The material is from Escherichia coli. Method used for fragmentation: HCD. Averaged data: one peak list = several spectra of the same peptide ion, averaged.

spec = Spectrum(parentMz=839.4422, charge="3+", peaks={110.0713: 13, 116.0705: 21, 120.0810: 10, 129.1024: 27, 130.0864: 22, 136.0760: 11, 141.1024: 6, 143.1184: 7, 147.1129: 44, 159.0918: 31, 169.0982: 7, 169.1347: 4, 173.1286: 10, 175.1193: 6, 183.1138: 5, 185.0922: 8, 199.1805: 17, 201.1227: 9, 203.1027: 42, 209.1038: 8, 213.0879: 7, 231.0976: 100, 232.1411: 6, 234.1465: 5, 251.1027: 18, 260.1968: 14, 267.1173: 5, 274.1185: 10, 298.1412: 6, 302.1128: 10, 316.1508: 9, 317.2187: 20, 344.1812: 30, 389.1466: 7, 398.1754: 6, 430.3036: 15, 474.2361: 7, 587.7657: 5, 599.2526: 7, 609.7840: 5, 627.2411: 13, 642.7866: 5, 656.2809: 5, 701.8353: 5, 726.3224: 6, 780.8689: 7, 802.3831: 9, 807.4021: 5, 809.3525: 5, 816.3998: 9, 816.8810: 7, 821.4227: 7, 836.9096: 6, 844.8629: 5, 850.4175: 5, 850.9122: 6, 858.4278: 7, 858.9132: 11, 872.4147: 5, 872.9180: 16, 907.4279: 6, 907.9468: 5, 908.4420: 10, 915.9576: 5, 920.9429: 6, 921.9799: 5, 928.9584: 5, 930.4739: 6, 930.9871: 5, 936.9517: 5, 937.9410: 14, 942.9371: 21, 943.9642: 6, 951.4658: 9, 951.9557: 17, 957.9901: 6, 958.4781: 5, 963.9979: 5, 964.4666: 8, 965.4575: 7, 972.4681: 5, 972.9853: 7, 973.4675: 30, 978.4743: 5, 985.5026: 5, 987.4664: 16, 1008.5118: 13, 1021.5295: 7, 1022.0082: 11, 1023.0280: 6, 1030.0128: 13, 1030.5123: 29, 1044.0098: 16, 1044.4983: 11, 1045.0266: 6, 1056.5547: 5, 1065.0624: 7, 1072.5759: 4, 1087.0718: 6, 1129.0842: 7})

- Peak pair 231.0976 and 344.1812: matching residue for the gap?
  The gap amounts to 113.0836; the matching residue is leucine or isoleucine (L/I) at residue mass 113.0841.

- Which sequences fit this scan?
  * TEIIAETGAGQHGVASALASALLGLK and a potassium ion in place of a proton (+37.956 Da), position not fixed by the fragments (99%)

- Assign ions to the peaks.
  [(231.0976, "b2"), (147.1129, "y1"), (203.1027, "a2"), (344.1812, "b3"), (1030.5123, "y22 2+"), (129.1024, "y1-H2O"), (130.0864, "y1-NH3"), (942.9371, "b20-H2O 2+"), (317.2187, "y3"), (951.9557, "b20 2+"), (872.9180, "b18 2+"), (1044.0098, "b22 2+"), (987.4664, "b21 2+"), (430.3036, "y4"), (260.1968, "y2"), (110.0713, "H immonium"), (1022.0082, "y22-NH3 2+"), (1044.4983, "b22 2+ 13C"), (908.4420, "b19 2+"), (213.0879, "b2-H2O"), (1129.0842, "b24 2+"), (780.8689, "b16 2+"), (1021.5295, "y22-H2O 2+"), (1087.0718, "y23 2+"), (978.4743, "b21-H2O 2+"), (701.8353, "b14 2+")]

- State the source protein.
  Tryptophan synthase beta chain (trpB, P0A879), residues 104 to 129.